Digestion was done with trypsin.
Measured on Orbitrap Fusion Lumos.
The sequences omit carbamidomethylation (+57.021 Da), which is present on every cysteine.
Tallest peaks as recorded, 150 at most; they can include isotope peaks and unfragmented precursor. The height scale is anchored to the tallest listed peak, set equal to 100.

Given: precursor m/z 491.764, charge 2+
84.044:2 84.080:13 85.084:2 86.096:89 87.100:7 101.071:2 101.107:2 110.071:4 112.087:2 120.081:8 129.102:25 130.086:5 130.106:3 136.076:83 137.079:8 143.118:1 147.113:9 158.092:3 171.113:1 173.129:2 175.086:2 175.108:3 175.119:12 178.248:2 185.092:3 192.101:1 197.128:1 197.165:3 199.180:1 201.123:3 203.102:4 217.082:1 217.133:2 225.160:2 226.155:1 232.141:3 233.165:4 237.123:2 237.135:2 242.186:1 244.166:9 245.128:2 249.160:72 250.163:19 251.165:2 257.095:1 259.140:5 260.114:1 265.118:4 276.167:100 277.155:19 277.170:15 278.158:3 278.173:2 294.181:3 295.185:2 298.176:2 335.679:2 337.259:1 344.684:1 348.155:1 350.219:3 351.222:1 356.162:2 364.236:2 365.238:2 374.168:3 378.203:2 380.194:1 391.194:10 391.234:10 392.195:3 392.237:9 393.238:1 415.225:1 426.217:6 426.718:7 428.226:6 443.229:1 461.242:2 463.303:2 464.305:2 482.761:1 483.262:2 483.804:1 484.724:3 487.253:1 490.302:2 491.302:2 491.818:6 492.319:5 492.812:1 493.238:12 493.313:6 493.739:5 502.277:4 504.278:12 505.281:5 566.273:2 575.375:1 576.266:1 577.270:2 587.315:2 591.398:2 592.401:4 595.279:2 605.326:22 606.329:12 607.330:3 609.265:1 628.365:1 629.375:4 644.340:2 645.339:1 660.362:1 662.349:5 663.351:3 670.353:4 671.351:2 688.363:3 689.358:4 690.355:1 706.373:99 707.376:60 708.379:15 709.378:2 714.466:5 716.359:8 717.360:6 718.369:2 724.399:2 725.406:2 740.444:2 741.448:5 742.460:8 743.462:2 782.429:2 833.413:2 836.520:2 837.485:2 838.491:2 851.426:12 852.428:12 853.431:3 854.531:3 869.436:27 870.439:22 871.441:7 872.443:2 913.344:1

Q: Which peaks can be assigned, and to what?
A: 175.119 y1 +R; 276.167 y2 +T; 391.194 y3 +D; 504.278 y4 +I; 605.326 y5 +T; 706.373 y6 +T; 869.436 y7 +Y; 277.155 b2 +IY; 378.203 b3 +T; 158.092 y1-NH3; 374.168 y3-NH3; 487.253 y4-NH3; 587.315 y5-H2O; 688.363 y6-H2O; 344.684 y6-H2O^2; 851.426 y7-H2O; 426.217 y7-H2O^2; 461.242 b4-H2O; 249.160 a2; 482.761 p-H2O^2; 175.108 int(TT-CO); 185.092 int(TT-H2O); 203.102 int(TT); 217.082 int(DT); 237.123 int(YT-CO); 265.118 int(YT); 86.096 imm(L/I); 112.087 imm(R-NH3); 136.076 imm(Y); 87.100 imm(L/I) 13C; 137.079 imm(Y) 13C; 250.163 a2 13C; 251.165 a2 13C2; 277.170 y2 13C; 278.158 b2 13C; 278.173 y2 13C2; 392.195 y3 13C; 426.718 y7-H2O^2 13C; 505.281 y4 13C; 606.329 y5 13C; 607.330 y5 13C2; 707.376 y6 13C; 708.379 y6 13C2; 709.378 y6 13C3; 852.428 y7-H2O 13C; 853.431 y7-H2O 13C2; 870.439 y7 13C; 871.441 y7 13C2; 872.443 y7 13C3

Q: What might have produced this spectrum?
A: IYTTIDTR 99%
Probable second peptide in the scan: KLLHVPFK (2+, m/z 491.32): 147.113 y1; 242.186 b2; 294.181 y2; 391.234 y3; 490.302 y4; 591.398 b5; 740.444 y6